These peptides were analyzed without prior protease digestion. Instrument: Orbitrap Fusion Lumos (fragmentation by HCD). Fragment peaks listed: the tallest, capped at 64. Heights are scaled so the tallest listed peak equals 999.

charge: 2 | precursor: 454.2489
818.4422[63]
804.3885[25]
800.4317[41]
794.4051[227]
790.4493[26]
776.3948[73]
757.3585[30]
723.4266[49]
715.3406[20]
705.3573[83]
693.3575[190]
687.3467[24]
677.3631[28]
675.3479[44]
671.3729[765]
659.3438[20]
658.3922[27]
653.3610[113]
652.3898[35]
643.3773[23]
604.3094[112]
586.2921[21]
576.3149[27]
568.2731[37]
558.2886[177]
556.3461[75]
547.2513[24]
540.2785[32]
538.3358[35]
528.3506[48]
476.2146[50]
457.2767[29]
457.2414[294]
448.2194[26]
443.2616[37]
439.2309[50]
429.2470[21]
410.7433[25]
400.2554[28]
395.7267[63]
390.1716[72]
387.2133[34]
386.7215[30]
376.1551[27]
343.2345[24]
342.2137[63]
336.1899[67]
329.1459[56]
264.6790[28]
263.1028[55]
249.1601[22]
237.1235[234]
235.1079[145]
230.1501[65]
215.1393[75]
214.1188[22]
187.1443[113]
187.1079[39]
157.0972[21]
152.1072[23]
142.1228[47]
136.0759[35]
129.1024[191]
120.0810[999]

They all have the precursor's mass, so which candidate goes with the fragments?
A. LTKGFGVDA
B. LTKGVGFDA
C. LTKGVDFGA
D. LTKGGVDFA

LTKGGVDFA, choice D. Match counts for b and y ions: 6 for A, 7 for B, 6 for C and 11 for D.

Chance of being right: 99%
Peaks accounted for: 120.0810 is imm(F) | 129.1024 is internal GV-CO | 157.0972 is internal GV | 187.1443 is a2 | 214.1188 is internal GGV | 215.1393 is b2 | 230.1501 is internal TK | 235.1079 is internal DF-CO | 237.1235 is y2 | 263.1028 is internal DF | 329.1459 is internal GGVD | 336.1899 is b7++ | 342.2137 is internal KGGV | 343.2345 is b3 | 400.2554 is b4 | 457.2767 is b5 | 528.3506 is a6 | 538.3358 is b6-H2O | 547.2513 is y6-H2O | 556.3461 is b6 | 643.3773 is a7 | 653.3610 is b7-H2O | 671.3729 is b7 | 675.3479 is y7-H2O | 693.3575 is y7 | 776.3948 is y8-H2O | 790.4493 is a8 | 794.4051 is y8 | 800.4317 is b8-H2O | 818.4422 is b8